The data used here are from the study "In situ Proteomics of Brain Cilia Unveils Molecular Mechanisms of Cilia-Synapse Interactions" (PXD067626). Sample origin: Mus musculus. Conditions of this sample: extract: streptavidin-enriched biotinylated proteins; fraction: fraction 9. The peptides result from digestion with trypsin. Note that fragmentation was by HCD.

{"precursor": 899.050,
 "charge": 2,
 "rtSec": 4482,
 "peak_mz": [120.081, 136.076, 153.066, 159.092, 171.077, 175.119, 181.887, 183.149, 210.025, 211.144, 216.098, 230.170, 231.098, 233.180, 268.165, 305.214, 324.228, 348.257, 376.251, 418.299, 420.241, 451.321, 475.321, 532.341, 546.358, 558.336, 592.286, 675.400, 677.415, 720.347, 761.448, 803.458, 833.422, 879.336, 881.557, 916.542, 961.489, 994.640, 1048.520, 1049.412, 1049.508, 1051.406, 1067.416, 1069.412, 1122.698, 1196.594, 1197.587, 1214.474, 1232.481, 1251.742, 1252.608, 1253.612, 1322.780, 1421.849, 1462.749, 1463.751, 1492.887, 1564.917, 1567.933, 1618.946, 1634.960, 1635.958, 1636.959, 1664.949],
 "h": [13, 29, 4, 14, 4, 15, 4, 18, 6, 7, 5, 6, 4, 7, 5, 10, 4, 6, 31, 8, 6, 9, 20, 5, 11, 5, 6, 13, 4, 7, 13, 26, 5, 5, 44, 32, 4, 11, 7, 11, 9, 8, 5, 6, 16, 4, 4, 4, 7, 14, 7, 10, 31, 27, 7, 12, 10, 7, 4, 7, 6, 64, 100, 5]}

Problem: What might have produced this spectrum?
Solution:
#1 [+304.2071]-AVAEQIPLLVQGVR	near certain

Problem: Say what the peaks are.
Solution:
- 175.119: y1
- 558.336: y5
- 881.557: y8
- 994.640: y9
- 1122.698: y10
- 1251.742: y11
- 1322.780: y12
- 1421.849: y13
- 376.251: b1
- 475.321: b2
- 546.358: b3
- 675.400: b4
- 803.458: b5
- 916.542: b6
- 348.257: a1
- 324.228: internal-IPL
- 305.214: whole tag